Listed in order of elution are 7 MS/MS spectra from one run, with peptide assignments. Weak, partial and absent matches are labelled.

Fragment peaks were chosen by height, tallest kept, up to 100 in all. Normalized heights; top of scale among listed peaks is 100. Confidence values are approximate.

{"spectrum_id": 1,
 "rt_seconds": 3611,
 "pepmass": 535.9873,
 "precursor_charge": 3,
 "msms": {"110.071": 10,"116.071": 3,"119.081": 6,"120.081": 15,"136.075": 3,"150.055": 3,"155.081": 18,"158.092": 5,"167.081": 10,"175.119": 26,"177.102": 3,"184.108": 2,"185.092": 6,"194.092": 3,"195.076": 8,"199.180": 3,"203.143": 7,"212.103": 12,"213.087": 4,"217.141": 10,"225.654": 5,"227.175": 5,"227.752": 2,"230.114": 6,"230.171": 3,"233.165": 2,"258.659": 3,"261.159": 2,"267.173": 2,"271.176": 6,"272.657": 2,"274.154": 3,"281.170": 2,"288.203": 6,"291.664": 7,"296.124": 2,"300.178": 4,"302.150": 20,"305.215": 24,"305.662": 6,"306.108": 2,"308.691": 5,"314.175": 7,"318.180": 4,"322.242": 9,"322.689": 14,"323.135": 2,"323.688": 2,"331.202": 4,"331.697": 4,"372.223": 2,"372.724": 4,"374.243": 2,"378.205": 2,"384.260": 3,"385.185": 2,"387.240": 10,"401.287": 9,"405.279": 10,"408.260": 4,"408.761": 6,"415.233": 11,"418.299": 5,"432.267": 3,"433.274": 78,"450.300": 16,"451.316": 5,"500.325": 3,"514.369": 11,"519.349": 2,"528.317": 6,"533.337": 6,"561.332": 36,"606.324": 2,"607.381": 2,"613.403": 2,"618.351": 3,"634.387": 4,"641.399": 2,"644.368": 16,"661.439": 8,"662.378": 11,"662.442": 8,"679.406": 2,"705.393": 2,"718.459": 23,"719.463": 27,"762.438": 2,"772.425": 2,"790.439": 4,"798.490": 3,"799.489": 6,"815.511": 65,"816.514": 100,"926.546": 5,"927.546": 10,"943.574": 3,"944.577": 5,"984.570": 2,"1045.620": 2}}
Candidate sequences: {"[+304.2071]-QQTQPGFILLR as its M+1 isotope": "99%"}
Fragment assignments: 120.081 [F immonium], 155.081 [internal-PG], 158.092 [y1-NH3+], 175.119 [y1+], 199.180 [internal-IL-CO], 212.103 [internal-QT-H2O], 227.175 [internal-IL], 230.114 [internal-QT], 233.165 [internal-FI-CO], 261.159 [internal-FI], 271.176 [y2-NH3+], 288.203 [y2+], 302.150 [internal-PGF], 305.215 [intact tag], 318.180 [internal-GFI], 374.243 [internal-FIL], 384.260 [y3-NH3+], 401.287 [y3+], 405.279 [a1+], 408.260 [y7++], 408.761 [y7++ isotope], 415.233 [internal-PGFI], 433.274 [b1+], 514.369 [y4+], 528.317 [internal-PGFIL], 533.337 [a2+], 561.332 [b2+], 634.387 [a3+], 641.399 [internal-PGFILL], 644.368 [b3-H2O+], 661.439 [y5+], 662.378 [b3+], 662.442 [y5+ isotope], 718.459 [y6+], 719.463 [y6+ isotope], 762.438 [a4+], 772.425 [b4-H2O+], 790.439 [b4+], 798.490 [y7-NH3+], 799.489 [y7-NH3+ isotope], 815.511 [y7+], 816.514 [y7+ isotope], 926.546 [y8-NH3+], 927.546 [y8-NH3+ isotope], 943.574 [y8+], 944.577 [y8+ isotope]

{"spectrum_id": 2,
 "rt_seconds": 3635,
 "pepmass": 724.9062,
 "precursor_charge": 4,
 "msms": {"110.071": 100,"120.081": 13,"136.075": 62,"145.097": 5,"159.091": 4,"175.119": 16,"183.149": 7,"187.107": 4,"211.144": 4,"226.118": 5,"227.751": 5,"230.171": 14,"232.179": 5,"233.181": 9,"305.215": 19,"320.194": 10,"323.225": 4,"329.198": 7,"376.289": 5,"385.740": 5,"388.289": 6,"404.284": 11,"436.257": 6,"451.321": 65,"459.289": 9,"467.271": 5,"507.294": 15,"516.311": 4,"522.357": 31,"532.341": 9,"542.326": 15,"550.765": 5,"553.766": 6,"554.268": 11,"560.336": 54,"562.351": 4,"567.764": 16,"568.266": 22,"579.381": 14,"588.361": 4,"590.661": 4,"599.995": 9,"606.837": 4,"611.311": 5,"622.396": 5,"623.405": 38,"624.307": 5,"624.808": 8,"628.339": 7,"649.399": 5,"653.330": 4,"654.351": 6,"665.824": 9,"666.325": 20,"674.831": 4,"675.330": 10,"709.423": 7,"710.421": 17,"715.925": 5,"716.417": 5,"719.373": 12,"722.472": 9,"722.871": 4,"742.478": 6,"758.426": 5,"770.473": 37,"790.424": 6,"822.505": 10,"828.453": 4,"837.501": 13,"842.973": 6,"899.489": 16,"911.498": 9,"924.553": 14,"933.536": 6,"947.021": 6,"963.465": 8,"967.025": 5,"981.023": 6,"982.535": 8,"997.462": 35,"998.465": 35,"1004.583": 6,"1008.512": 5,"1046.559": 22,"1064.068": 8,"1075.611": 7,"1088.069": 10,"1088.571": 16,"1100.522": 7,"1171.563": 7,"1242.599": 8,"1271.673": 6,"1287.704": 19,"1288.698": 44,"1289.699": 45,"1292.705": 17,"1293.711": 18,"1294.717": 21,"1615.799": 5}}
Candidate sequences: {"[+304.2071]-PGTPLYAAHFRPGQYVDVTAK[+304.2071]": "99%"}
Fragment assignments: 110.071 [H immonium], 120.081 [F immonium], 136.075 [Y immonium], 183.149 [internal-PL-CO], 211.144 [internal-PL], 305.215 [intact tag], 451.321 [y1+], 459.289 [b2+], 522.357 [y2+], 532.341 [a3+], 542.326 [b3-H2O+], 560.336 [b3+], 599.995 [b14+++], 606.837 [b9++], 623.405 [y3+], 654.351 [b15+++], 722.472 [y4+], 742.478 [a5+], 758.426 [b11++], 770.473 [b5+], 837.501 [y5+], 842.973 [y12++], 899.489 [b14++], 911.498 [y13++], 933.536 [b6+], 947.021 [y14++], 981.023 [b15++], 982.535 [y15++], 1004.583 [b7+], 1064.068 [y16++], 1075.611 [b8+], 1088.069 [b17++], 1088.571 [b17++ isotope]

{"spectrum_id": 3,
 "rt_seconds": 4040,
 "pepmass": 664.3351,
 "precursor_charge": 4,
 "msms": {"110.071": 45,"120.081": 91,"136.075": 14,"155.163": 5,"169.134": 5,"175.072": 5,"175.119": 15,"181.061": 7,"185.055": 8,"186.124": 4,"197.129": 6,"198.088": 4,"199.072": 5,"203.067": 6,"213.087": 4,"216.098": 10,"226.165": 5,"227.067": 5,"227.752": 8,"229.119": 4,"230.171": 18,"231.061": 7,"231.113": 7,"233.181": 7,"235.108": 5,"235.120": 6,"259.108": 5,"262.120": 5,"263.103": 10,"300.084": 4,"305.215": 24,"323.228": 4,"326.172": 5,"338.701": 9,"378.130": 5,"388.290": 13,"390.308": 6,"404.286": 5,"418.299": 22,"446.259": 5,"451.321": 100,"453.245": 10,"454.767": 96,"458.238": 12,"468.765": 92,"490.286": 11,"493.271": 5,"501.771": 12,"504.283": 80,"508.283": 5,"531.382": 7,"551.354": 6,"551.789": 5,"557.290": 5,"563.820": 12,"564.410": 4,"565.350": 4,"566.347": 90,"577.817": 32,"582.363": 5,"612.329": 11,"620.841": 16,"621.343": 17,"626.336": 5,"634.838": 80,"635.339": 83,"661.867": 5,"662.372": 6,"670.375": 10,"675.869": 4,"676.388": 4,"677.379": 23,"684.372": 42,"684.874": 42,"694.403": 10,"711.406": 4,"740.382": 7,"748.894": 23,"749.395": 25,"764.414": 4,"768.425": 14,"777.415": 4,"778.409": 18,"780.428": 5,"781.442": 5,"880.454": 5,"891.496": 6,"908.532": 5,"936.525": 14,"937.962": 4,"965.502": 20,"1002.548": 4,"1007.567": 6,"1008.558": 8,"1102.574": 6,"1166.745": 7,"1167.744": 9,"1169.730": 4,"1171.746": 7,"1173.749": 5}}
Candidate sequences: {"[+304.2071]-ILN[-17.0265]NGHAFNVEFDDSQDK[+304.2071]": "20%", "[+304.2071]-ILNN[-17.0265]GHAFNVEFDDSQDK[+304.2071]": "20%"}
Fragment assignments, taking the likeliest candidate: 110.071 [H immonium], 120.081 [F immonium], 175.072 [internal-DS-CO], 185.055 [internal-DS-H2O], 198.088 [internal-SQ-H2O], 203.067 [internal-DS], 216.098 [internal-SQ], 226.165 [y1++], 229.119 [internal-VE], 231.061 [internal-DD], 235.108 [internal-FD-CO], 262.120 [internal-FN], 263.103 [internal-FD], 305.215 [intact tag], 338.701 [y3-H2O++], 378.130 [internal-FDD], 418.299 [b1+], 451.321 [y1+], 468.765 [b6++], 504.283 [b7++], 531.382 [b2+], 566.347 [y2+], 577.817 [b8++], 634.838 [b9++], 635.339 [b9++ isotope], 677.379 [y3-NH3+], 684.372 [b10++], 684.874 [b10++ isotope], 694.403 [y3+], 740.382 [b11-NH3++], 748.894 [b11++], 749.395 [b11++ isotope], 764.414 [y4-NH3+], 781.442 [y4+], 908.532 [a6+], 936.525 [b6+], 1007.567 [b7+]

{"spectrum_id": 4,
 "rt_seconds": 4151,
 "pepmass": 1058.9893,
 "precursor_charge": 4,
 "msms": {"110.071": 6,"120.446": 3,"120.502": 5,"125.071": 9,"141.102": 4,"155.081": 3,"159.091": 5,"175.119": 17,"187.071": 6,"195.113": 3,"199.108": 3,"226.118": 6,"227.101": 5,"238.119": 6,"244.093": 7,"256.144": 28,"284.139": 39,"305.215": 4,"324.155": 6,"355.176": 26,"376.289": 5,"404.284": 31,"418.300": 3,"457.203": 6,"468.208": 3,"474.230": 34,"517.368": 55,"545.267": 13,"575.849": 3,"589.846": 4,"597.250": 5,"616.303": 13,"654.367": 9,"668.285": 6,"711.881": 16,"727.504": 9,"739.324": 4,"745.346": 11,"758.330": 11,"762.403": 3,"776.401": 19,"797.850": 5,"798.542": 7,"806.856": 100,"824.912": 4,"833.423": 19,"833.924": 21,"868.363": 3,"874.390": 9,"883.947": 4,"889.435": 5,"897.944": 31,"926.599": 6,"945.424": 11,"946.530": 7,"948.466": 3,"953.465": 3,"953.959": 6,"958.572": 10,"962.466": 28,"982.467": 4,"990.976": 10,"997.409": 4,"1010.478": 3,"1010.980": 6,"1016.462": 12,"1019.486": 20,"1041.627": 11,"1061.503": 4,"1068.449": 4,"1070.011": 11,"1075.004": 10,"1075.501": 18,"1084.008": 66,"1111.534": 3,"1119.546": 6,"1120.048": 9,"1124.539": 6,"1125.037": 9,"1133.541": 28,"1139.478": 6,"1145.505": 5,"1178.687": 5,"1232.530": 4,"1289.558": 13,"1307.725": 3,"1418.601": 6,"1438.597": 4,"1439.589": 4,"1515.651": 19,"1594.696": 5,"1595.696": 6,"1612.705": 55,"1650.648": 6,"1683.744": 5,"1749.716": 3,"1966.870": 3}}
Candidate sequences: {"[+304.2071]-VIPLAQDHEDENEEGGEVPWAPPEGSEAAEEAAPSDR as its M+1 isotope": "99%"}
Fragment assignments: 110.071 [H immonium], 159.091 [W immonium], 175.119 [y1+], 187.071 [internal-EG], 195.113 [internal-PP], 199.108 [internal-PE-CO], 227.101 [internal-PE], 244.093 [internal-QD], 256.144 [internal-PW-CO], 284.139 [internal-PW], 305.215 [intact tag], 324.155 [internal-PPE], 355.176 [internal-PWA], 376.289 [a1+], 404.284 [b1+], 457.203 [y4-NH3+], 468.208 [internal-PPEGS], 474.230 [y4+], 517.368 [b2+], 545.267 [y5+], 589.846 [b8++], 597.250 [internal-PPEGSE], 616.303 [y6+], 654.367 [b9++], 711.881 [b10++], 727.504 [b4+], 745.346 [y7+], 758.330 [y15++], 776.401 [b11++], 797.850 [y16-H2O++], 798.542 [b5+], 806.856 [y16++], 824.912 [b12-NH3++], 833.423 [b12++], 833.924 [b12++ isotope], 874.390 [y8+], 889.435 [b13-NH3++], 897.944 [b13++], 926.599 [b6+], 945.424 [y9+], 953.465 [b14-H2O++], 953.959 [b14-NH3++], 962.466 [b14++], 982.467 [b15-NH3++], 990.976 [b15++], 1010.478 [b16-H2O++], 1010.980 [b16-NH3++], 1016.462 [y10+], 1019.486 [b16++], 1041.627 [b7+], 1075.004 [b17-H2O++], 1075.501 [b17-NH3++], 1084.008 [b17++], 1124.539 [b18-H2O++], 1125.037 [b18-NH3++], 1133.541 [b18++], 1145.505 [y11+], 1178.687 [b8+], 1232.530 [y12+], 1289.558 [y13+], 1307.725 [b9+], 1418.601 [y14+], 1515.651 [y15+], 1594.696 [y16-H2O+], 1595.696 [y16-H2O+ isotope], 1612.705 [y16+], 1683.744 [y17+], 1966.870 [y19+]

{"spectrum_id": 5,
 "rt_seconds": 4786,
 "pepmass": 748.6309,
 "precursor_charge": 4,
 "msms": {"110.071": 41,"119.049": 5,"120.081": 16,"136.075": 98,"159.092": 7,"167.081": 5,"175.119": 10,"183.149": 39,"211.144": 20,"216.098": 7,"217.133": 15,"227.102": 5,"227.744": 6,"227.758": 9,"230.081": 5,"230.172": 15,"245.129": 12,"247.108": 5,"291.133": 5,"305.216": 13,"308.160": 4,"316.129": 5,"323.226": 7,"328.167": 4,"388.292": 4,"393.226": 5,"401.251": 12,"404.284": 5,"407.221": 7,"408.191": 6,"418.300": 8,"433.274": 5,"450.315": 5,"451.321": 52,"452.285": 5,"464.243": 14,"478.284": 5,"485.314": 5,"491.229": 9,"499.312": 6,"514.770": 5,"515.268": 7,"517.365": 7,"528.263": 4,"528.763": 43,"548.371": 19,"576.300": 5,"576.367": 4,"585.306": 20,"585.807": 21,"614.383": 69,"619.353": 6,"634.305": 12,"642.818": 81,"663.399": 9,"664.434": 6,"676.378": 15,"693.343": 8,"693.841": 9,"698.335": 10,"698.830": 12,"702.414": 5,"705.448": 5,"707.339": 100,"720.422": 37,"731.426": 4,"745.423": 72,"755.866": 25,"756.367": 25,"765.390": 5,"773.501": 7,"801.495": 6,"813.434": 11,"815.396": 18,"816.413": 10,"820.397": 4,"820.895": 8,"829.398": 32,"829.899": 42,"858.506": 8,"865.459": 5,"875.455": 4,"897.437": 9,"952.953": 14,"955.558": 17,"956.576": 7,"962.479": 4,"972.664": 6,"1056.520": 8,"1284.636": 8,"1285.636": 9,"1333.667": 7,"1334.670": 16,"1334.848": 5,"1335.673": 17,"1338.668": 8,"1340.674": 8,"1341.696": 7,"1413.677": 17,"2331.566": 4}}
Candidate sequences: {"[+304.2071]-QWGHNELDEPFYTNPIMYK[+304.2071] as its M+1 isotope": "95%"}
Fragment assignments: 110.071 [H immonium], 120.081 [F immonium], 136.075 [Y immonium], 159.092 [W immonium], 183.149 [internal-PI-CO], 211.144 [internal-PI], 216.098 [internal-TN], 217.133 [internal-PF-CO], 227.102 [internal-EP], 245.129 [internal-PF], 305.216 [intact tag], 407.221 [b4++], 408.191 [internal-PFY], 433.274 [b1+], 451.321 [y1+], 464.243 [b5++], 478.284 [y5++], 528.763 [b6++], 576.300 [b7-H2O++], 585.306 [b7++], 585.807 [b7++ isotope], 614.383 [y2+], 619.353 [b2+], 634.305 [b8-NH3++], 642.818 [b8++], 676.378 [b3+], 698.335 [b9-H2O++], 698.830 [b9-NH3++], 707.339 [b9++], 745.423 [y3+], 755.866 [b10++], 756.367 [b10++ isotope], 813.434 [b4+], 820.397 [b11-H2O++], 820.895 [b11-NH3++], 829.398 [b11++], 829.899 [b11++ isotope], 858.506 [y4+], 952.953 [b13-NH3++], 955.558 [y5+], 1056.520 [b6+], 1284.636 [b8+], 1285.636 [b8+ isotope], 1413.677 [b9+]

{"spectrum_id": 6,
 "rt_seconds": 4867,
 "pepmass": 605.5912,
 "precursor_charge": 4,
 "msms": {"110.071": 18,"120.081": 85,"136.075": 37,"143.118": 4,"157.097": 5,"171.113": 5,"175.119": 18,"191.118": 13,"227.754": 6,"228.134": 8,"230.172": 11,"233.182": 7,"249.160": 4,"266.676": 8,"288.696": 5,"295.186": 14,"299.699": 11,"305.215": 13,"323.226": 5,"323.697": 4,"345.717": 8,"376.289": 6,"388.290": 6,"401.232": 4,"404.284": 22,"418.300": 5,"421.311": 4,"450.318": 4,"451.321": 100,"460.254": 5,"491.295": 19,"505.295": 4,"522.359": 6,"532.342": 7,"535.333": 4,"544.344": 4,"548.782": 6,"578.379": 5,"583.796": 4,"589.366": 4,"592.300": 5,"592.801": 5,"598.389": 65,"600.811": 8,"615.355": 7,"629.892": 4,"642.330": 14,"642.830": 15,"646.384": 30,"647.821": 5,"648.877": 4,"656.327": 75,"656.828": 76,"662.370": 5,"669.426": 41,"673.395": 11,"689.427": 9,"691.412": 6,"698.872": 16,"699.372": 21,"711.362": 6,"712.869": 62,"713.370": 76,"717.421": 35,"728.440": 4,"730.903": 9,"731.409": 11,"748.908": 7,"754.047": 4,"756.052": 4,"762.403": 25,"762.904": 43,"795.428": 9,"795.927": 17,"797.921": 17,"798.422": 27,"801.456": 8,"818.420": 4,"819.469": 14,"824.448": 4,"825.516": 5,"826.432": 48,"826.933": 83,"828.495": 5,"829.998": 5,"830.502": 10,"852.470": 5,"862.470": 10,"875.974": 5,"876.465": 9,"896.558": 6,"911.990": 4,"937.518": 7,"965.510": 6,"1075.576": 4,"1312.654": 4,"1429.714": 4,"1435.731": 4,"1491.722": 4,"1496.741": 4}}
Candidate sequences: {"[+304.2071]-VQGGALEDSQLVAGVAFK[+304.2071] with a sodium ion in place of a proton (+21.982 Da) (unlocalised)": "90%"}
Fragment assignments: 120.081 [F immonium], 228.134 [internal-VAG], 299.699 [y2++], 305.215 [intact tag], 376.289 [a1+], 404.284 [b1+], 451.321 [y1+], 532.342 [b2+], 589.366 [b3+], 598.389 [y2+], 646.384 [b4+], 669.426 [y3+], 689.427 [a5+], 717.421 [b5+], 730.903 [y11++], 731.409 [y11++ isotope], 795.428 [y12++], 825.516 [y5+], 830.502 [b6+], 896.558 [y6+]

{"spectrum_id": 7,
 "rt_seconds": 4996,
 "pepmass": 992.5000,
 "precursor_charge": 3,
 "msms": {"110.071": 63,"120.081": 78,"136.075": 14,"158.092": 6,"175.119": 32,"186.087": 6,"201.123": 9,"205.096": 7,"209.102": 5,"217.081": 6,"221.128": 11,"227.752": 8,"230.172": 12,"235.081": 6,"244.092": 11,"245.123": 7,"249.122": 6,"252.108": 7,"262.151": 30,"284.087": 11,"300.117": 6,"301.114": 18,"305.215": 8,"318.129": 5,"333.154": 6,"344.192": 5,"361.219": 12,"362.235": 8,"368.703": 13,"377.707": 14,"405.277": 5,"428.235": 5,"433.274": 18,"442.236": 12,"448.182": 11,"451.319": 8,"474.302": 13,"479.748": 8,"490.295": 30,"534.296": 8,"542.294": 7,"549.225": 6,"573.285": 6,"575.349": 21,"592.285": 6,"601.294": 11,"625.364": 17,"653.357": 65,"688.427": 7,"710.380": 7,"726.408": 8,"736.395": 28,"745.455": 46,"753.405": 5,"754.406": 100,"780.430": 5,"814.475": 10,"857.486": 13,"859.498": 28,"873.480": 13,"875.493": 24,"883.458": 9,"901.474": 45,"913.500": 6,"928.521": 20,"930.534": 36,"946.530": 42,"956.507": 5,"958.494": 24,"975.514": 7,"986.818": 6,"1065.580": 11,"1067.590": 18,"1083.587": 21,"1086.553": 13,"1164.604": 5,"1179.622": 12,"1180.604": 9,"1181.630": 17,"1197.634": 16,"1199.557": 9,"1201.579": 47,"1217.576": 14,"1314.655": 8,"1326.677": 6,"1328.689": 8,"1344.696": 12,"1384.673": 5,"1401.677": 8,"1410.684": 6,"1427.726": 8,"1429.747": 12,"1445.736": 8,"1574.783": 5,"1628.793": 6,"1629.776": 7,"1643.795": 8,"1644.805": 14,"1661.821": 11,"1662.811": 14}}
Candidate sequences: {"[+304.2071]-GAGYTFGQDISETFNH[+15.9949]ANGLTLVSR": "70%"}
Fragment assignments: 110.071 [H immonium], 120.081 [F immonium], 136.075 [Y immonium], 158.092 [y1-NH3+], 175.119 [y1+], 186.087 [internal-GQ], 201.123 [internal-IS], 205.096 [internal-FG], 217.081 [internal-SE], 221.128 [internal-TF-CO], 244.092 [internal-QD], 245.123 [y2-NH3+], 249.122 [internal-TF], 262.151 [y2+], 300.117 [internal-SET-H2O], 301.114 [internal-GQD], 305.215 [intact tag], 318.129 [internal-SET], 333.154 [internal-FGQ], 344.192 [y3-NH3+], 361.219 [y3+], 362.235 [b1+], 405.277 [a2+], 433.274 [b2+], 448.182 [internal-FGQD], 474.302 [y4+], 490.295 [b3+], 542.294 [y10++], 575.349 [y5+], 625.364 [a4+], 653.357 [b4+], 688.427 [y6+], 726.408 [a5+], 736.395 [b5-H2O+], 745.455 [y7+], 754.406 [b5+], 859.498 [y8+], 873.480 [a6+], 883.458 [b6-H2O+], 901.474 [b6+], 913.500 [y9-NH3+], 930.534 [y9+], 958.494 [b7+], 986.818 [precursor-NH3+++], 1065.580 [y10-H2O+], 1083.587 [y10+], 1086.553 [b8+], 1179.622 [y11-H2O+], 1180.604 [y11-NH3+], 1197.634 [y11+], 1201.579 [b9+], 1314.655 [b10+], 1326.677 [y12-H2O+], 1344.696 [y12+], 1384.673 [b11-NH3+], 1427.726 [y13-H2O+], 1445.736 [y13+], 1574.783 [y14+], 1643.795 [y15-H2O+], 1644.805 [y15-NH3+], 1661.821 [y15+], 1662.811 [y15+ isotope]

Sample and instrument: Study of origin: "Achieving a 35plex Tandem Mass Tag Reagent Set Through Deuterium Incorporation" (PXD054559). The sample originates from Homo sapiens. The sample: material: cells. Digestion: trypsin. The fragments were produced by HCD.